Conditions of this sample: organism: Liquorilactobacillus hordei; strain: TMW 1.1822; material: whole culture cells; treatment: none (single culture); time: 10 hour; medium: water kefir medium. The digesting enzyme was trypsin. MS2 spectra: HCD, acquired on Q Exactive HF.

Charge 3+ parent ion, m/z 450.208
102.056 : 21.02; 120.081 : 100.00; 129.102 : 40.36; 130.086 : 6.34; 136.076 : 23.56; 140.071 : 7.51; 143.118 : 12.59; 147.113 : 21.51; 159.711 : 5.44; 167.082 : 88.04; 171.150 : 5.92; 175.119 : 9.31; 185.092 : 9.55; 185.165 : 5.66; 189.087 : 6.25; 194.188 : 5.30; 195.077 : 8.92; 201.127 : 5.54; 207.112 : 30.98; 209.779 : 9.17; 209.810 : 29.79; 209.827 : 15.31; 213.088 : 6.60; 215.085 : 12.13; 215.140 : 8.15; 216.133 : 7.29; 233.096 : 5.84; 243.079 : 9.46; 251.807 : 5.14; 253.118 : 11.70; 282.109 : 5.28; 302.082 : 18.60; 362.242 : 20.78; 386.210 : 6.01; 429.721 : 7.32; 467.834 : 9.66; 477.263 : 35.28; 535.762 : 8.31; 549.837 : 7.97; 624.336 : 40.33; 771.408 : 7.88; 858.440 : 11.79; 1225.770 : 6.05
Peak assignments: 102.056 [a1], 120.081 [F immonium], 129.102 [y1-H2O], 130.086 [y1-NH3], 147.113 [y1], 189.087 [int. TS], 233.096 [a2], 243.079 [b2-H2O], 362.242 [y3], 386.210 [y6 2+], 429.721 [y7 2+], 477.263 [y4], 535.762 [y9-H2O 2+], 624.336 [y5], 771.408 [y6], 858.440 [y7]
Suggested sequence: EMETSFFDSKK, 0.99
PTMs: none
Monoisotopic mass: 1347.6017 Da
Backbone bonds with an ion: 6 of 10
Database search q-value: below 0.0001
From protein: Glucose-6-phosphate 1-dehydrogenase (zwf, A0A3S6QX85)
Position in protein: 352-362
Protein's organism: Liquorilactobacillus hordei
Measured neutral mass: 1347.602 Da